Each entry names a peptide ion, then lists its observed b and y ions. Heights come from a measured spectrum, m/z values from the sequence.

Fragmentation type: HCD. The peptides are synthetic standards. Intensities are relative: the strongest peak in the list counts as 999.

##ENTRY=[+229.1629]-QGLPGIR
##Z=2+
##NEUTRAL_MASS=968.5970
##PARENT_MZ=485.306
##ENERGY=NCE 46
175.119 <905> y1
288.203 <52> y2
345.224 <52> y3
358.229 <395> b1
415.250 <999> b2
442.277 <375> y4
528.334 <801> b3
555.361 <31> y5
612.383 <177> y6
625.387 <62> b4
682.409 <323> b5
$$$$

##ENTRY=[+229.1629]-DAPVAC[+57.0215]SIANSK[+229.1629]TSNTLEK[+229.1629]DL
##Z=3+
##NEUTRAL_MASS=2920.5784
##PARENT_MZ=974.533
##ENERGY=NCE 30
345.197 <999> b1
416.234 <555> b2
513.287 <83> b3
604.387 <222> y3
612.355 <194> b4
683.393 <111> b5
733.429 <83> y4
803.974 <83> y10^2
836.958 <194> b12^2
843.423 <83> b6
846.513 <55> y5
847.490 <139> y11^2
887.482 <139> b13^2
904.512 <139> y12^2
940.030 <166> y13^2
947.561 <83> y6
988.020 <83> b15^2
996.573 <55> y14^2
1038.543 <55> b16^2
1040.089 <83> y15^2
1043.539 <83> b8
1061.604 <55> y7
1095.085 <28> b17^2
1114.576 <55> b9
1120.104 <83> y16^2
1148.636 <111> y8
1155.622 <111> y17^2
1159.607 <111> b18^2
1249.684 <111> y9
1253.683 <278> y19^2
1289.202 <166> y20^2
1315.651 <55> b11
$$$$

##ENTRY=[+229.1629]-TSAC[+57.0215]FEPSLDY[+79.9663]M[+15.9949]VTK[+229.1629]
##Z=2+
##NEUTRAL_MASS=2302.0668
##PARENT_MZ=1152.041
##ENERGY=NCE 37
331.218 <410> b1
376.276 <849> y1
418.250 <430> b2
477.323 <599> y2
489.287 <410> b3
576.392 <240> y3
649.318 <609> b4
723.427 <20> y4
796.386 <390> b5
925.429 <999> b6
966.457 <50> y5
1022.481 <60> b7
1081.484 <50> y6
1109.513 <100> b8
1222.598 <50> b9
1337.625 <140> b10
1378.653 <50> y9
1580.654 <20> b11
$$$$

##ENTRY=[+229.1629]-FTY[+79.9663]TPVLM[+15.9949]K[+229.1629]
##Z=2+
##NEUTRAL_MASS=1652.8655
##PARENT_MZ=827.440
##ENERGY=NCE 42
376.276 <879> y1
377.239 <999> b1
478.286 <659> b2
523.311 <80> y2
636.395 <80> y3
721.316 <440> b3
822.364 <679> b4
832.516 <90> y5
919.416 <40> b5
933.564 <30> y6
1018.485 <350> b6
1131.569 <140> b7
$$$$

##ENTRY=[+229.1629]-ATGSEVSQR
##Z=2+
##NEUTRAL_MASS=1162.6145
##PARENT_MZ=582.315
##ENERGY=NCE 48
175.119 <859> y1
301.207 <290> b1
303.178 <80> y2
390.210 <90> y3
402.255 <60> b2
459.276 <240> b3
489.278 <220> y4
546.308 <310> b4
675.351 <999> b5
705.353 <90> y6
762.374 <100> y7
774.419 <130> b6
863.422 <150> y8
$$$$

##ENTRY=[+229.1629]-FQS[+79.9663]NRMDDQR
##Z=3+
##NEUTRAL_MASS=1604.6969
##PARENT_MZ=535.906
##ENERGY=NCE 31
175.119 <140> y1
303.178 <999> y2
377.239 <50> b1
418.204 <50> y3
467.712 <80> y7^2
505.297 <30> b2
533.231 <50> y4
652.271 <20> b8^2
664.272 <50> y5
$$$$

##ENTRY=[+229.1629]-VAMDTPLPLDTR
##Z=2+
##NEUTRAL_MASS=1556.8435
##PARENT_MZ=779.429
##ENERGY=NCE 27
175.119 <40> y1
276.167 <999> y2
329.239 <160> b1
391.194 <20> y3
400.276 <80> b2
531.316 <50> b3
601.330 <30> y5
646.343 <360> b4
747.391 <110> b5
811.467 <50> y7
912.515 <200> y8
957.528 <80> b7
1027.542 <20> y9
1158.582 <20> y10
1229.620 <50> y11
1282.691 <180> b10
$$$$

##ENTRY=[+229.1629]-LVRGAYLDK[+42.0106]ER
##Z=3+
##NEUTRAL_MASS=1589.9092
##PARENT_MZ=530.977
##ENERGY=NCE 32
175.119 <340> y1
299.716 <230> b3^2
304.162 <50> y2
328.226 <30> b4^2
343.254 <60> b1
351.693 <30> y5^2
363.745 <20> b5^2
433.224 <30> y6^2
442.323 <60> b2
445.276 <50> b6^2
474.267 <539> y3
501.819 <70> b7^2
559.332 <999> b8^2
589.294 <290> y4
624.838 <30> y10^2
644.385 <190> b9^2
702.378 <230> y5
708.906 <240> b10^2
865.441 <70> y6
993.500 <70> y8
1117.657 <30> b8
$$$$

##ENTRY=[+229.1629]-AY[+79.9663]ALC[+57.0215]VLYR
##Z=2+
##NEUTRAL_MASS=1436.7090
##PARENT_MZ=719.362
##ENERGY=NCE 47
175.119 <999> y1
301.207 <370> b1
338.182 <260> y2
451.266 <170> y3
544.237 <380> b2
550.335 <100> y4
615.274 <809> b3
710.365 <80> y5
728.358 <519> b4
823.449 <50> y6
888.389 <240> b5
894.487 <40> y7
987.457 <30> b6
$$$$

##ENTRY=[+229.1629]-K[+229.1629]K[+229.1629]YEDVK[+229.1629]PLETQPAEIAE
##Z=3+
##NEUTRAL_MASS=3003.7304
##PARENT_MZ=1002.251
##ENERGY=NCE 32
148.060 <207> y1
219.098 <413> y2
332.182 <69> y3
472.847 <34> b2^2
554.378 <34> b3^2
587.428 <138> b1
618.900 <138> b4^2
629.314 <310> y6
676.413 <999> b5^2
725.947 <69> b6^2
904.576 <827> b7^2
1009.645 <172> b9^2
1074.166 <413> b10^2
1124.690 <276> b11^2
1188.719 <999> b12^2
1272.764 <103> b14^2
1337.285 <276> b15^2
1351.819 <172> b5
$$$$

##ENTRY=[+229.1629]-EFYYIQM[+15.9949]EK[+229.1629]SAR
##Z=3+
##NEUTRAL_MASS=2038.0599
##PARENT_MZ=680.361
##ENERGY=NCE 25
175.119 <769> y1
246.156 <110> y2
345.727 <799> y4^2
359.213 <470> b1
410.248 <140> y5^2
506.281 <160> b2
547.795 <180> y7^2
604.337 <140> y8^2
669.345 <490> b3
767.400 <270> y10^2
832.408 <999> b4
840.935 <579> y11^2
853.947 <290> b9^2
897.463 <190> b10^2
932.981 <829> b11^2
945.492 <529> b5
1073.551 <230> b6
1349.629 <270> b8
$$$$

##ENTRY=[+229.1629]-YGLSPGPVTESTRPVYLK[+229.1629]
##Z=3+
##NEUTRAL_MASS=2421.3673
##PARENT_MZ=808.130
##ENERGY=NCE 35
376.276 <999> y1
393.234 <375> b1
424.776 <62> y5^2
450.255 <437> b2
489.360 <250> y2
563.339 <562> b3
596.866 <250> y8^2
650.371 <937> b4
652.423 <312> y3
787.922 <250> b13^2
804.445 <437> b6
809.972 <125> y12^2
848.544 <749> y5
887.009 <937> y14^2
930.525 <312> y15^2
1000.567 <125> b8
1015.578 <312> y17^2
1101.614 <125> b9
1230.657 <125> b10
1321.768 <62> y9
1422.815 <125> y10
1618.937 <125> y12
1773.011 <125> y14
$$$$

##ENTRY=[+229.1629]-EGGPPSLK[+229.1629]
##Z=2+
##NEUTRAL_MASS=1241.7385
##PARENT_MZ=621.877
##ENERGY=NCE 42
337.226 <60> y4^2
359.213 <689> b1
376.276 <999> y1
385.752 <140> y5^2
416.234 <450> b2
473.256 <999> b3
489.360 <390> y2
570.308 <280> b4
576.392 <210> y3
673.445 <519> y4
754.393 <340> b6
770.497 <599> y5
827.519 <180> y6
867.477 <190> b7
884.540 <539> y7
$$$$